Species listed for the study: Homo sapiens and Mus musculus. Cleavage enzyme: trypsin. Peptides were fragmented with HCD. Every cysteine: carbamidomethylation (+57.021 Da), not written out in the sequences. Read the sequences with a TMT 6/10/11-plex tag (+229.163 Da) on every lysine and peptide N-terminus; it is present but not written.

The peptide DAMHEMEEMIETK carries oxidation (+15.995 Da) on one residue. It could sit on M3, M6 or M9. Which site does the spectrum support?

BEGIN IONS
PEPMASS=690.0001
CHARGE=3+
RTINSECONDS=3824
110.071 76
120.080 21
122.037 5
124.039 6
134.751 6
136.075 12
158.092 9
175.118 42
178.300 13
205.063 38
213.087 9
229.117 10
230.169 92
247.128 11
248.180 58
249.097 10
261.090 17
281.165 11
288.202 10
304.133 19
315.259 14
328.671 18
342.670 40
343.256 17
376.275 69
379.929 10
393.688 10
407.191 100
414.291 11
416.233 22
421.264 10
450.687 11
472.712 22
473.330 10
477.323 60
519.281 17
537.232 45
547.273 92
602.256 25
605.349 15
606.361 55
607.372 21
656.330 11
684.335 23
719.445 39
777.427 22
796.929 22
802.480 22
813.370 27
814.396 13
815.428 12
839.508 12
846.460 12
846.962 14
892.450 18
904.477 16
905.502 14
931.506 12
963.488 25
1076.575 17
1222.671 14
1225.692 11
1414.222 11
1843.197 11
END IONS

Answer: M9 (DAMHEMEEM[Oxidation]IETK). Supporting ion data: b6++ at 472.712 and b7++ at 537.232. Fit: M9, not M6. The fragment evidence, b5++ at 407.191, b7++ at 537.232 and b3+ at 547.273, agrees with M9 but not with M3.

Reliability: 99%
Assigned peaks: 376.275 is y1+ | 477.323 is y2+ | 606.361 is y3+ | 719.445 is y4+ | 416.233 is b2+ | 547.273 is b3+ | 684.335 is b4+ | 342.670 is b4++ | 813.370 is b5+ | 407.191 is b5++ | 472.712 is b6++ | 537.232 is b7++ | 802.480 is y5-CH4SO+ | 519.281 is a3+ | 261.090 is int. EM | 110.071 is imm. H | 230.169 is tag ion